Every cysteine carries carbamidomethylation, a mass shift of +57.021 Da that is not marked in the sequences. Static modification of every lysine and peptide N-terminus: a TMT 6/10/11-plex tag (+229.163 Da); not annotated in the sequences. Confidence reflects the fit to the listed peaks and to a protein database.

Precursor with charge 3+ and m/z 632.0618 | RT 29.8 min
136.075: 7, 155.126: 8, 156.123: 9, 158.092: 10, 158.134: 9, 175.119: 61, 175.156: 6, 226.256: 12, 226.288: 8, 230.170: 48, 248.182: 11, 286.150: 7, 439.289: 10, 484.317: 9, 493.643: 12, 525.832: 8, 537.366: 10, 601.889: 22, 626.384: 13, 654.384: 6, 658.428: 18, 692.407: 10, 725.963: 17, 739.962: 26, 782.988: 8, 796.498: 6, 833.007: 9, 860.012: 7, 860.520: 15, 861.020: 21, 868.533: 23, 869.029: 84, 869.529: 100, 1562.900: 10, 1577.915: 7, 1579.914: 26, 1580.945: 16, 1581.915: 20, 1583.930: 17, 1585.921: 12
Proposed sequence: KKEELYLQR
Assignment confidence: 0.99
Molecular formula: C78[13C]12H151N18[15N]3O22 | Calculated monoisotopic mass: 1893.1656 Da | Mass error: -1.1 ppm | Explained intensity: 33% | Backbone bonds with an ion: 7 of 8 | Source protein: Structural maintenance of chromosomes protein 4 (SMC4, Q9NTJ3) | Location: 1098-1106 | Observed mass: 1893.164 Da
Ions assigned: 175.119 y1 | 230.170 intact tag | 739.962 b6++ | 601.889 b4++ | 658.428 b5++ | 626.384 parent-NH3+++ | 692.407 y5 | 537.366 b3++ | 158.092 y1-NH3 | 286.150 y2-NH3 | 136.075 imm(Y) | 654.384 y8++ | 796.498 b7++

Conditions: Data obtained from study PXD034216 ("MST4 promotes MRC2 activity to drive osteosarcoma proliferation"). The sample is from Homo sapiens. Experimental condition: strain: SaOS-2; material: osteosarcoma cells; tmt mix: MST4 overexpression and empty vector control, three replicates each. The proteins were cleaved with trypsin. Instrument and fragmentation method: Orbitrap Fusion, HCD.